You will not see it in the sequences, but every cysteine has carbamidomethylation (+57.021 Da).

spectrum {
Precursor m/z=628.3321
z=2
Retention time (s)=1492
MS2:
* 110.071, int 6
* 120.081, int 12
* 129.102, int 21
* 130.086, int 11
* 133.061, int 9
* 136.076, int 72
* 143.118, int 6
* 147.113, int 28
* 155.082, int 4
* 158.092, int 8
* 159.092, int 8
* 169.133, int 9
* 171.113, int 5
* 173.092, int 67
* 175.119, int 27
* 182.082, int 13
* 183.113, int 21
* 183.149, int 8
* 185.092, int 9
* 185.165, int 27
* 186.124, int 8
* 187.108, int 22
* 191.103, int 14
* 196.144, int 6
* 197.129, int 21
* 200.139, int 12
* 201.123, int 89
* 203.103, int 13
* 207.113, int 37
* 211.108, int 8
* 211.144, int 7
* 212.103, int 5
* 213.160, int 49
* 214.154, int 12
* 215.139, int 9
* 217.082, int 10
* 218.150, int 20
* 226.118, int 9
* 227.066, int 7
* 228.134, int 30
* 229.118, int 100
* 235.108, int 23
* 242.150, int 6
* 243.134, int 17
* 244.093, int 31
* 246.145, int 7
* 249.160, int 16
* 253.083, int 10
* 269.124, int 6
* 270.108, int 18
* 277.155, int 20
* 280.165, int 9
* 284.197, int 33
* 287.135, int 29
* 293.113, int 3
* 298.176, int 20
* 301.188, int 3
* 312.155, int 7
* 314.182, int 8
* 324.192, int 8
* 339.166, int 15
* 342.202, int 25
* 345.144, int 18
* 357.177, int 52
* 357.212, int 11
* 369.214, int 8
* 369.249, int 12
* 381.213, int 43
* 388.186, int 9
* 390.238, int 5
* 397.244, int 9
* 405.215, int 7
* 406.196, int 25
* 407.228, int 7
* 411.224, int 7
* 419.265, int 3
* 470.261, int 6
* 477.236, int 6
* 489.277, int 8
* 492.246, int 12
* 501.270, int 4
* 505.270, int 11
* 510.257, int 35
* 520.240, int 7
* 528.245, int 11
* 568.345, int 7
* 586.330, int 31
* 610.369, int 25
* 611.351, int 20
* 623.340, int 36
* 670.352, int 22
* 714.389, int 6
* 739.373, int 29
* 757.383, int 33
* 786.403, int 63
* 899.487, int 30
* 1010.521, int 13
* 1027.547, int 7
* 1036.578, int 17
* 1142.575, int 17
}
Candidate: IDQLYLEYAK, 99%
Modifications: none; Monoisotopic mass: 1254.6496 Da; Mass error: +0.0 ppm; Matched intensity: 41%; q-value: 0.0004; From protein: Alpha-actinin-1 (ACTN1, P12814); Specificity: one end was not made by the enzyme; Order not shown by the fragments: none
Assignments:
m/z 229.12: b2
m/z 201.12: a2
m/z 136.08: imm(Y)
m/z 786.40: y6
m/z 357.18: b3
m/z 381.21: y3
m/z 623.34: y5
m/z 510.26: y4
m/z 899.49: y7
m/z 147.11: y1
m/z 406.20: int. YLE
m/z 129.10: y1-H2O
m/z 218.15: y2
m/z 1142.58: y9
m/z 339.17: b3-H2O
m/z 1010.52: y8-NH3
m/z 200.14: y2-H2O
m/z 492.25: y4-H2O
m/z 130.09: y1-NH3
m/z 505.27: y8-H2O²⁺
m/z 388.19: int. YLE-H2O
m/z 211.11: b2-H2O
m/z 1027.55: y8
m/z 520.24: int. DQLY
m/z 405.22: int. QLY
m/z 470.26: b4
m/z 477.24: int. LEYA
m/z 390.24: int. LYL

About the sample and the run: Organism of origin: Homo sapiens. The sample: material: sputum. Digestion enzyme: trypsin. Instrument | Q Exactive HF.